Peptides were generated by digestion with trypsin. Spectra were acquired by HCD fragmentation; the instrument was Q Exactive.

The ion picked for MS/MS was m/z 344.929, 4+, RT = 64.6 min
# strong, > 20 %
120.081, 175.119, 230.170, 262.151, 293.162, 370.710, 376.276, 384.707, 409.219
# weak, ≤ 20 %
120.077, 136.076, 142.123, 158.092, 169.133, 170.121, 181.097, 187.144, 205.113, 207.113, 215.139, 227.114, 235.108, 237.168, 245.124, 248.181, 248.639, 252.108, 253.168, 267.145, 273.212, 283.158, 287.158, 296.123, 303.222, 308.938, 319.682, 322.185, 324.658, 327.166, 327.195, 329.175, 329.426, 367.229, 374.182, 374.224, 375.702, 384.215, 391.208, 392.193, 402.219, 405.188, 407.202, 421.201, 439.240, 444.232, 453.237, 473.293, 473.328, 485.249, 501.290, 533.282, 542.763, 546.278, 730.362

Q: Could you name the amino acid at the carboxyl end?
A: R, that is, arginine.

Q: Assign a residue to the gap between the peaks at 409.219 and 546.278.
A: The match is histidine (H): gap 137.059, residue mass 137.059.

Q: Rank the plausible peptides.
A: [+229.1629]-NGVM[+15.9949]PSHFSR [0.99]

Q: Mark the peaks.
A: 175.119 [y(1)], 262.151 [y(2)], 409.219 [y(3)], 205.113 [y(3)^2+], 546.278 [y(4)], 730.362 [y(6)], 158.092 [y(1)-NH3], 245.124 [y(2)-NH3], 391.208 [y(3)-H2O], 392.193 [y(3)-NH3], 120.081 [imm. F], 230.170 [whole tag]

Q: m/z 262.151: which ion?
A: Peak at m/z 262.151, assigned y(2): the last 2 residues (SR), charge 1+.

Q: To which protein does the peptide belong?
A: Small ribosomal subunit protein eS19 (RPS19, P39019), residues 85 to 94.

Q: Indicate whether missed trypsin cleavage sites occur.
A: None.

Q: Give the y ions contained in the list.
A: y1, y2, y3, y4 and y6.